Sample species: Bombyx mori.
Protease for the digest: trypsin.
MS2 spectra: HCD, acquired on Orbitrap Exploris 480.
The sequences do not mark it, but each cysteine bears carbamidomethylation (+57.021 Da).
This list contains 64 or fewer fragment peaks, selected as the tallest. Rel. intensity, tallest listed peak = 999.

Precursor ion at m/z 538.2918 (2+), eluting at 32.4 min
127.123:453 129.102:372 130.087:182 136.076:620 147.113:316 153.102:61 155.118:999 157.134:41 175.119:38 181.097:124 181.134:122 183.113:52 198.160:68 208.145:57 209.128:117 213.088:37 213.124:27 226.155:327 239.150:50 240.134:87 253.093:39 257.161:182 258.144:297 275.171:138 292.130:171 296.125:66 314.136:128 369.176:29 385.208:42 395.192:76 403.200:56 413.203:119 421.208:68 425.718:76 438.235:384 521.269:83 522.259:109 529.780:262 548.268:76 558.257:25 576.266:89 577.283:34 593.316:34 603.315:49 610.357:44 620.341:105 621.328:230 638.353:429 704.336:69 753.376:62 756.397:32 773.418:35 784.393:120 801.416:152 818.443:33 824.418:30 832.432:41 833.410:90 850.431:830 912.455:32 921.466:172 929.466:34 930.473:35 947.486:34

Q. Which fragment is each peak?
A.
y1	147.11
y2	275.17
y6	753.38
y7	850.43
y7^2+	425.72
y8	921.47
b1	155.12
b2	226.16
b4	438.24
b6	638.35
b7	801.42
b8	929.47
y1-H2O	129.10
y1-NH3	130.09
y2-H2O	257.16
y2-NH3	258.14
y7-NH3	833.41
b2-H2O	208.15
b2-NH3	209.13
b4-NH3	421.21
b5-H2O	521.27
b5-NH3	522.26
b6-H2O	620.34
b6-NH3	621.33
b7-NH3	784.39
b8-NH3	912.46
a1	127.12
a2	198.16
a6	610.36
a7	773.42
parent-NH3^2+	529.78
internal-PD	213.09
internal-YQ	292.13
internal-PDT-H2O	296.13
internal-PDT	314.14
internal-PDTV	413.20
internal-PDTVY	576.27
immonium Y	136.08
b8 iso1	930.47

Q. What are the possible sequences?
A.
- [Delta:H(2)C(2)]-KAPDTVYQK 90%

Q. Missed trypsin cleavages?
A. Number missed: 1, directly after K1.